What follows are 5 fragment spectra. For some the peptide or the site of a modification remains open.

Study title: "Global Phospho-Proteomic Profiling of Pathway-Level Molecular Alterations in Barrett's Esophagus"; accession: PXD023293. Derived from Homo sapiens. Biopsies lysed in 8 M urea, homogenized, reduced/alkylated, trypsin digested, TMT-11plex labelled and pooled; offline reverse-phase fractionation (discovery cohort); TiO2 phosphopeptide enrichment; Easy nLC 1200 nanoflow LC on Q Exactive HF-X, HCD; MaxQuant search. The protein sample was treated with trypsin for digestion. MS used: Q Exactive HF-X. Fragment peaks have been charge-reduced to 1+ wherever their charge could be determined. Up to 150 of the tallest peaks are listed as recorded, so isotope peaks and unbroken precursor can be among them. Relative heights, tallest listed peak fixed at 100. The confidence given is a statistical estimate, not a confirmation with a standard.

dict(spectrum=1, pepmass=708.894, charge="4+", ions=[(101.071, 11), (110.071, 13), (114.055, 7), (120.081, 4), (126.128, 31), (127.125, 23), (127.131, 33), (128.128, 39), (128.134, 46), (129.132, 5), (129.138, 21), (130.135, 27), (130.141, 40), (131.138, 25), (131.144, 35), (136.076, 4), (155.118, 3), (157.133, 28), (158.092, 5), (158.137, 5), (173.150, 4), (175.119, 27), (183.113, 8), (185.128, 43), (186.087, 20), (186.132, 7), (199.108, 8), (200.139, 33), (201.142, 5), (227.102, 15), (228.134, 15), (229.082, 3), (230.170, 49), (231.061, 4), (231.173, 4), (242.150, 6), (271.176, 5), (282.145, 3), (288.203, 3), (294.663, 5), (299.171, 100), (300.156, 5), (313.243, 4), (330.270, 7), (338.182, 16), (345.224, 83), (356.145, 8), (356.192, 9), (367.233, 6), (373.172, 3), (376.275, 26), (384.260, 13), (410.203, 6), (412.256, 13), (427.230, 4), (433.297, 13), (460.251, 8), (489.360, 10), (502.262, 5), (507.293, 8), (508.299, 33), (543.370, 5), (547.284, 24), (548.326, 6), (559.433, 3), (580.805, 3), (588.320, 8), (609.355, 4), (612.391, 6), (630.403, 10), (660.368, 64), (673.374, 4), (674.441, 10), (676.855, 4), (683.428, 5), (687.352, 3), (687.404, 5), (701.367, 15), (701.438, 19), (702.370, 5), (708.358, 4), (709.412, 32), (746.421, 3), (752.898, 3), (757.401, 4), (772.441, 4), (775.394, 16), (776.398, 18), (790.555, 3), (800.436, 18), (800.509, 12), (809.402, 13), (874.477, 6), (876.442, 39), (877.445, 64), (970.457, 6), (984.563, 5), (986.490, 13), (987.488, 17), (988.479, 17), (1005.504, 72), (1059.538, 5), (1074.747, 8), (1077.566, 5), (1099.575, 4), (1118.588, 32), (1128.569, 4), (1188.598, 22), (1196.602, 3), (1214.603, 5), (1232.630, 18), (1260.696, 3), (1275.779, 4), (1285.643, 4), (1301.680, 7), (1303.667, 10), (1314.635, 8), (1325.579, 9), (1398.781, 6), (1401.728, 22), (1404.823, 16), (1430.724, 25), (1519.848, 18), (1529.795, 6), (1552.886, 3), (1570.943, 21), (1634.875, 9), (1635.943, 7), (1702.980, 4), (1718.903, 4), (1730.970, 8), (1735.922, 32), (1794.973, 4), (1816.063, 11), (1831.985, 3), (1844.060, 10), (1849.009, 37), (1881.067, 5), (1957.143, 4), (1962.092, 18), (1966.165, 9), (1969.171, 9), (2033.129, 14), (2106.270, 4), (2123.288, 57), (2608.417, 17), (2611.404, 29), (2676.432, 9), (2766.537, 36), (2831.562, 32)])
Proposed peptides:
#1 [+42.0106]-ADDK[+229.1629]VAILTDDEEEQK[+229.1629]RK[+229.1629] - high, 90%
Peak identities: whole tag at 230.170; reporter at 128.134; reporter at 130.141; reporter at 128.128; y_11+ at 1849.009; reporter at 131.144; reporter at 127.131; y_10+ at 1735.922; reporter at 126.128; reporter at 130.135; y_1+ at 376.275; reporter at 131.138; reporter at 127.125; reporter at 129.138; y_8+ at 1519.848; y_12+ at 1962.092; b_5+ at 800.436; y_7+ at 1404.823; b_4+ at 701.367; y_13+ at 2033.129; imm Q at 101.071; y_9+ at 1634.875; y_8+++ at 507.293; b_1+ at 114.055; b_7+ at 984.563; b_4+ iso1 at 702.370; reporter at 129.132; y_10-NH3+ at 1718.903; whole tag iso1 at 231.173; a_5+ at 772.441; b_6-H2O++ at 427.230; y_6+ at 1275.779; a_4+ at 673.374; b_2+ at 229.082; y_11-NH3+ at 1831.985

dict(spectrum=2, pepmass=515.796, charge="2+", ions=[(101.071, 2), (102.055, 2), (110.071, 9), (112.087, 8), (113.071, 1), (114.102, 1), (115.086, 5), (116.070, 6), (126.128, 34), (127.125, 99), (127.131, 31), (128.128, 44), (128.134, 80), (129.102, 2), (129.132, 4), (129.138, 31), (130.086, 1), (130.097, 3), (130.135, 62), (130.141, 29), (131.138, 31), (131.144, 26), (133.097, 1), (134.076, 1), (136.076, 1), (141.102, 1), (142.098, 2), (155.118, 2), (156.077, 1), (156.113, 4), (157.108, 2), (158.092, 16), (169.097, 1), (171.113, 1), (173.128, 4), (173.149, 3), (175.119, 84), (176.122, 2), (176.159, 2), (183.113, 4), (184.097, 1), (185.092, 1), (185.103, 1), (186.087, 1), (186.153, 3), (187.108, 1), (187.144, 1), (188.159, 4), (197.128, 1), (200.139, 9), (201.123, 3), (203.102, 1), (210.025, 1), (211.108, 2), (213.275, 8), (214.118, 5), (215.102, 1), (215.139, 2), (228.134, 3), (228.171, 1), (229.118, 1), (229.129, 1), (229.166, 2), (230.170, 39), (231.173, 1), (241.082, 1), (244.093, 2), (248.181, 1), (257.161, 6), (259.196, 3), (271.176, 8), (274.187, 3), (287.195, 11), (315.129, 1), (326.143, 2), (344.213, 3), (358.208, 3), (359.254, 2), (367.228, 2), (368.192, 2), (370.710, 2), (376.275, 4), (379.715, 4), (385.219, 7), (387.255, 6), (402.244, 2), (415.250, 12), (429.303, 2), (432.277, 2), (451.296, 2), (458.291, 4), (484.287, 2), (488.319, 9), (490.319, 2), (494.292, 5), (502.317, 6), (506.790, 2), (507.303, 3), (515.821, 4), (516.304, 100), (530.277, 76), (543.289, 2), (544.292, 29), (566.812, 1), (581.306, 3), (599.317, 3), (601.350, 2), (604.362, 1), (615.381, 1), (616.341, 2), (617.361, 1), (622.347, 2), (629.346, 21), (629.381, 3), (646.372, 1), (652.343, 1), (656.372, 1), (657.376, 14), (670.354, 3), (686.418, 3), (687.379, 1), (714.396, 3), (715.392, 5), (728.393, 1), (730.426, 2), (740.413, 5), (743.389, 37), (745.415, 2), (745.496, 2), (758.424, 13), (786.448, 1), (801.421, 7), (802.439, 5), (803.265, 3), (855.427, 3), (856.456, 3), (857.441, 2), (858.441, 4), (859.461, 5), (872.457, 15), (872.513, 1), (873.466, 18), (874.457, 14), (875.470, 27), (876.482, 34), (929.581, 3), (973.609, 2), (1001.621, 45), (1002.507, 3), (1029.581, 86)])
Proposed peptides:
#1 [+229.1629]-GGADVNIR - high, 90%
Peak identities: reporter at 127.125; y_1+ at 175.119; reporter at 128.134; b_4+ at 530.277; reporter at 130.135; reporter at 128.128; whole tag at 230.170; b_6+ at 743.389; reporter at 126.128; reporter at 127.131; reporter at 129.138; reporter at 131.138; reporter at 130.141; reporter at 131.144; b_5+ at 629.346; y_1-NH3+ at 158.092; b_3+ at 415.250; y_2-NH3+ at 271.176; imm R-NH3 at 112.087; y_3-NH3+ at 385.219; a_3+ at 387.255; a_6+ at 715.392; reporter at 129.132; y_6-NH3+ at 670.354; y_5-NH3+ at 599.317; b_2+ at 344.213; a_1+ at 259.196; a_5+ at 601.350; precursor-H2O++ at 506.790; y_3+ at 402.244; y_5+ at 616.341; y_1-H2O+ at 157.108; y_1+ iso1 at 176.122; GAD internal at 244.093; y_4-NH3+ at 484.287; whole tag iso1 at 231.173; y_6+ at 687.379

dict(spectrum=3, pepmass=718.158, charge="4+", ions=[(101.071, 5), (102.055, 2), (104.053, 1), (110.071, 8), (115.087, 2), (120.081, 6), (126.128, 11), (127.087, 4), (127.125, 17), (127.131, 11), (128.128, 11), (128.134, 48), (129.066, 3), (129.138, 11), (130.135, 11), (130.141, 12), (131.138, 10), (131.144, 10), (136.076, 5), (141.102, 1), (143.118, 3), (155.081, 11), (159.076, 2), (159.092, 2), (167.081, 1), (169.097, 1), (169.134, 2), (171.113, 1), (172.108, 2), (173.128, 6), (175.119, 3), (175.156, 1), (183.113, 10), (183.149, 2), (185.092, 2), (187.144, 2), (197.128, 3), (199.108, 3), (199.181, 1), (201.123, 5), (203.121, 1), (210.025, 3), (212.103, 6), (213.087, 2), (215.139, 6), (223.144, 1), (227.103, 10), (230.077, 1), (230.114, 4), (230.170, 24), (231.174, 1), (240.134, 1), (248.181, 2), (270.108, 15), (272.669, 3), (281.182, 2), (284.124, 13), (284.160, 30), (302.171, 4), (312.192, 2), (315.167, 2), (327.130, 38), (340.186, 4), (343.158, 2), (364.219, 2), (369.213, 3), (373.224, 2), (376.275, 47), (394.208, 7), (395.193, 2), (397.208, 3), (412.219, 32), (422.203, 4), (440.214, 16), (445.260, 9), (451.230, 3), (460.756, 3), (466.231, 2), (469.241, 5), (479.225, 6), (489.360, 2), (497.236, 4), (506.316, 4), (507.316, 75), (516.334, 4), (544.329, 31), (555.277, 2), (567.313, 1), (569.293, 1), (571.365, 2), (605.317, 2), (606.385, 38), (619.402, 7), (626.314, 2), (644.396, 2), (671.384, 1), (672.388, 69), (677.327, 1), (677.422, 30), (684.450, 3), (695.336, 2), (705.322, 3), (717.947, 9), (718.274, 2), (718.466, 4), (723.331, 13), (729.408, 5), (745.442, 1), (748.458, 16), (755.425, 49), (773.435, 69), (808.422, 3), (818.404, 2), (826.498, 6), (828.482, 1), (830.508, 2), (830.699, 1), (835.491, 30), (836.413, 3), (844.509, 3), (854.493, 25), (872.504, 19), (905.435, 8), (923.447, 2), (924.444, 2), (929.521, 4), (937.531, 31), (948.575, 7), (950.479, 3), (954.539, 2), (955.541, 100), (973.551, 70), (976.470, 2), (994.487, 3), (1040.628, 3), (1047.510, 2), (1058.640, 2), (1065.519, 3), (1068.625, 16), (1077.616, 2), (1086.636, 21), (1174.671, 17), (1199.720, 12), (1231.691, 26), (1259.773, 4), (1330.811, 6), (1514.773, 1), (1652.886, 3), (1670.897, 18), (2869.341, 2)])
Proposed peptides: not identified

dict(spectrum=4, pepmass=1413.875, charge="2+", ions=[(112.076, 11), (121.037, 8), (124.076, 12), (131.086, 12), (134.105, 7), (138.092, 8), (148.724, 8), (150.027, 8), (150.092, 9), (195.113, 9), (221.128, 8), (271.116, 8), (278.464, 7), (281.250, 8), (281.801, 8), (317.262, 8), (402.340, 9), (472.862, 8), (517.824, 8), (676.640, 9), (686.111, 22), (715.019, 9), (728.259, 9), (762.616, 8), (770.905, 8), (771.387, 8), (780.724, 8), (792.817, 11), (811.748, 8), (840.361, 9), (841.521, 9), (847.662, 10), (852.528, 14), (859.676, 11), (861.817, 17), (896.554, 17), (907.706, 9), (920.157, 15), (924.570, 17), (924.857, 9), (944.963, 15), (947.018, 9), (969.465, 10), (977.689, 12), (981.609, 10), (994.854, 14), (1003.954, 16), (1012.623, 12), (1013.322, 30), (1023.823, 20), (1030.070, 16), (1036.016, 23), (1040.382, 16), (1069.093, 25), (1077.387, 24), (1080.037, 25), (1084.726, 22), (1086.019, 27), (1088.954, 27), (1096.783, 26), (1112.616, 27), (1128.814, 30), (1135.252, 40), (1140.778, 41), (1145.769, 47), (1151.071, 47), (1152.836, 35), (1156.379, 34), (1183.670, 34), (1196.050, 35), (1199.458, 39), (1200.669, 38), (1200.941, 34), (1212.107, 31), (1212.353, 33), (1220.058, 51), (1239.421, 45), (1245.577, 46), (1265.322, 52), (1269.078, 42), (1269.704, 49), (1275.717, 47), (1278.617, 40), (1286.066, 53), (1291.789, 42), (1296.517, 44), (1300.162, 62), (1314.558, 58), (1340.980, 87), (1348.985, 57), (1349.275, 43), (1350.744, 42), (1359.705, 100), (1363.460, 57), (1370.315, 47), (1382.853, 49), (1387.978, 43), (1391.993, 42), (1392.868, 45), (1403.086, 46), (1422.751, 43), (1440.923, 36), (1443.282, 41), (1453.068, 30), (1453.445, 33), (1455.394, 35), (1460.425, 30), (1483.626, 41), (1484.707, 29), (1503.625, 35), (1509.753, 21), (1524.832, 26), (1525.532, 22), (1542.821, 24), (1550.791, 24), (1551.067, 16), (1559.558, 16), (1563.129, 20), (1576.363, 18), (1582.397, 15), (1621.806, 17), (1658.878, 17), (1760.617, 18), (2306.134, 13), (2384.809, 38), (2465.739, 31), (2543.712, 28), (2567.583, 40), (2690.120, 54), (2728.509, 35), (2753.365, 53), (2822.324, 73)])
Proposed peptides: unassigned

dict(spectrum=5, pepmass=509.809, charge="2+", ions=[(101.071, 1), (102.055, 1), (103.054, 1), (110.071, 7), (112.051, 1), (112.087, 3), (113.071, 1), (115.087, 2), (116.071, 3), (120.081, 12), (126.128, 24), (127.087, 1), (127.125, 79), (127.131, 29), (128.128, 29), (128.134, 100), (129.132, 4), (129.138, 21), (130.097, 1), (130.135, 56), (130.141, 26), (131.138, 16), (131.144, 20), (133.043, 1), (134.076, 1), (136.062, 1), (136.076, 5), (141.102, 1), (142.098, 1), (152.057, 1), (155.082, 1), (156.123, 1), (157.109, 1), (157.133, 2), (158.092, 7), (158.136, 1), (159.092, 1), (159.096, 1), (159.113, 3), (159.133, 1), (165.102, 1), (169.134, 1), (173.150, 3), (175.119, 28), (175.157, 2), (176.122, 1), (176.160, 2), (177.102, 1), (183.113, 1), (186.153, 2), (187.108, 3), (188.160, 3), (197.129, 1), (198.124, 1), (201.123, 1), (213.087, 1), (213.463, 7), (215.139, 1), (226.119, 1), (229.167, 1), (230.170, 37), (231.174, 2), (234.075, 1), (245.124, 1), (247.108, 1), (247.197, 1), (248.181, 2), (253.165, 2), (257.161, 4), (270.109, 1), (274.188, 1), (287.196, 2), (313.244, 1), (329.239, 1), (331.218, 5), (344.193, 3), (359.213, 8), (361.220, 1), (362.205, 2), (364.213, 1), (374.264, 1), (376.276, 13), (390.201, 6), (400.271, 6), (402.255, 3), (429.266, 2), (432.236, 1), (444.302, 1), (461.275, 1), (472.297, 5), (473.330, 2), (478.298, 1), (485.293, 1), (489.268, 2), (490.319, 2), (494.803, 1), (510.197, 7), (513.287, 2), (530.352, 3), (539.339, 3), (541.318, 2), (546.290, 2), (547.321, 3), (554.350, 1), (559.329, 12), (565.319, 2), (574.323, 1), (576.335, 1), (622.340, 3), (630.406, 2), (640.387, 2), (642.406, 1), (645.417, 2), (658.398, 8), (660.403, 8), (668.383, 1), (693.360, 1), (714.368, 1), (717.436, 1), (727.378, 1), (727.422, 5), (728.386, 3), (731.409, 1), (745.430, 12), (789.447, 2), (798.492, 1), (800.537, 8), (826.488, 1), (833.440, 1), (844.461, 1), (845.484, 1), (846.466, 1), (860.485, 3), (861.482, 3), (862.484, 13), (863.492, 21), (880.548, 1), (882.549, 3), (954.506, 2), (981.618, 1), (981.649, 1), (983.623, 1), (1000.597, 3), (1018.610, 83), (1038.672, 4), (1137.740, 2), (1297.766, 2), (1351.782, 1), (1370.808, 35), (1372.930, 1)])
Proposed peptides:
#1 [+229.1629]-ELSVSVR - moderate, 80%
Peak identities: reporter at 128.134; precursor+ at 1018.610; reporter at 127.125; reporter at 130.135; whole tag at 230.170; reporter at 128.128; reporter at 127.131; y_1+ at 175.119; reporter at 130.141; reporter at 126.128; reporter at 129.138; reporter at 131.144; reporter at 131.138; b_3+ at 559.329; b_5+ at 745.430; b_1+ at 359.213; b_4+ at 658.398; y_6+ at 660.403; y_1-NH3+ at 158.092; b_2+ at 472.297; a_1+ at 331.218; b_5-H2O+ at 727.422; y_2-NH3+ at 257.161; reporter at 129.132; y_3-NH3+ at 344.193; imm R-NH3 at 112.087; y_5+ at 547.321; b_3-H2O+ at 541.318; whole tag iso1 at 231.174; a_4+ at 630.406; b_4-H2O+ at 640.387; y_3+ at 361.220; imm E at 102.055; a_2+ at 444.302; y_1-H2O+ at 157.109; a_5+ at 717.436; y_2+ at 274.188; y_1+ iso1 at 176.122; b_6-H2O+ at 826.488; y_1-NH3+ iso1 at 159.096